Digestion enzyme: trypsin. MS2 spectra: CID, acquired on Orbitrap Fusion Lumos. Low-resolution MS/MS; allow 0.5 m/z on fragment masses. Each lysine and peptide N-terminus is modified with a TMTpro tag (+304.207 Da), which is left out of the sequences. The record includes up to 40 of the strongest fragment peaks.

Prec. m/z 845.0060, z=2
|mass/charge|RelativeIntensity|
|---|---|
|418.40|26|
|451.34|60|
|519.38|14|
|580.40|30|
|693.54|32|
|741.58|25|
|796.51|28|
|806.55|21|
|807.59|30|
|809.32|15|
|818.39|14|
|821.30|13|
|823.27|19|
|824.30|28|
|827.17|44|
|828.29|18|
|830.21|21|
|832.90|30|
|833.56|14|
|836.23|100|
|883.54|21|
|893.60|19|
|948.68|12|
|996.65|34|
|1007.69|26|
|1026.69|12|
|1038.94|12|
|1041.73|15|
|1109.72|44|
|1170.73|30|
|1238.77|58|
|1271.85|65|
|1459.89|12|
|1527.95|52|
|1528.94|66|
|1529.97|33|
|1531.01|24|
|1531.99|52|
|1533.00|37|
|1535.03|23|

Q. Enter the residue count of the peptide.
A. The peptide has 9 residues.

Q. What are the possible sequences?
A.
1. LTYNSLLEK, high

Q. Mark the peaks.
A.
m/z 418.40: b1
m/z 451.34: y1
m/z 519.38: b2
m/z 580.40: y2
m/z 693.54: y3
m/z 796.51: b4
m/z 806.55: y4
m/z 836.23: precursor-H2O++
m/z 883.54: b5
m/z 893.60: y5
m/z 996.65: b6
m/z 1007.69: y6
m/z 1109.72: b7
m/z 1170.73: y7
m/z 1238.77: b8
m/z 1271.85: y8

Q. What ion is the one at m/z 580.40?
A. m/z 580.40 is assigned as y2, that is, the last 2 residues (EK), charge 1+.

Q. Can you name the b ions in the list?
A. b1, b2, b4, b5, b6, b7 and b8.

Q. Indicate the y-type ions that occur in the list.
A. y1, y2, y3, y4, y5, y6, y7 and y8.

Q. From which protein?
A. LD24714p (Prp40, Q9VQK5), residues 555 to 563.